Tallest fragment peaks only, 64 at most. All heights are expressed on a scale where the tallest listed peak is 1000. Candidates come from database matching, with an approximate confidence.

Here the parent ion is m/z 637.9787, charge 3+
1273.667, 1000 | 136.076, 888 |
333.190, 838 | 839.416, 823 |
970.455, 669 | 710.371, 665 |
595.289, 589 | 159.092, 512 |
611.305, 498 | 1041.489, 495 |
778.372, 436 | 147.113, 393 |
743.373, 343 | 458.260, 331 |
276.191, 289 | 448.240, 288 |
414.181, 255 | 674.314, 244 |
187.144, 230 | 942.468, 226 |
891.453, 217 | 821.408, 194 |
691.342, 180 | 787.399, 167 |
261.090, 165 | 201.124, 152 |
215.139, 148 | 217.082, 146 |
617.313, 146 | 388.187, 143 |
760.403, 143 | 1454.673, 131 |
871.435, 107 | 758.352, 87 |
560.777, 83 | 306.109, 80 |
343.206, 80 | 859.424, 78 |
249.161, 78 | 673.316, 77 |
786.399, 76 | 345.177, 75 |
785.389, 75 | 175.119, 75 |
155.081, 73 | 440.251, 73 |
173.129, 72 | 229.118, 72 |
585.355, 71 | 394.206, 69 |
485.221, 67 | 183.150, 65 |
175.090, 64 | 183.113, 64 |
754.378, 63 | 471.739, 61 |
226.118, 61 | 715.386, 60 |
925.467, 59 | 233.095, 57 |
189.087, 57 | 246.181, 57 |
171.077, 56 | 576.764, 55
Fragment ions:
ion	m/z
y1 +K	147.113
y2 +V	246.181
y4 +DS	448.240
y5 +Y	611.305
y6 +V	710.371
y7 +E	839.416
y8 +M	970.455
y9 +A	1041.489
y13	1454.673
b2 +TD	217.082
b3 +K	345.177
b4 +L	458.260
b7 +PGM	743.373
b8 +Q	871.435
b9 +A	942.468
b9 2+	471.739
y7-H2O	821.408
y10-NH3 2+	576.764
b4-H2O	440.251
a2	189.087
int PG	155.081
int EV-CO	201.124
int EV	229.118
int ME-CO	233.095
int ME	261.090
int PGMQ	414.181
int PGMQA	485.221
immonium Y	136.076
Rank 1: TDKLPGMQAMEVYDSVK (confidence 99%)
Modifications: none | Molecular formula: C82H134N20O28S2 | Calculated mass: 1910.9118 Da | Bonds covered: 12 of 16 | Protein: E1 ubiquitin-activating enzyme (NEMVEDRAFT_v1g129964, A7SSG6) | Protein positions: 626-642 | Order not fixed by the main ion series: T1-D2, P5-M7, D14-S15

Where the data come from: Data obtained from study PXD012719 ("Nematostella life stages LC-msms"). organism=Nematostella vectensis. The digestion used trypsin. The mass spectrometer used for acquisition was Q Exactive. Fragments with a clear isotope pattern were recalculated as singly charged ions.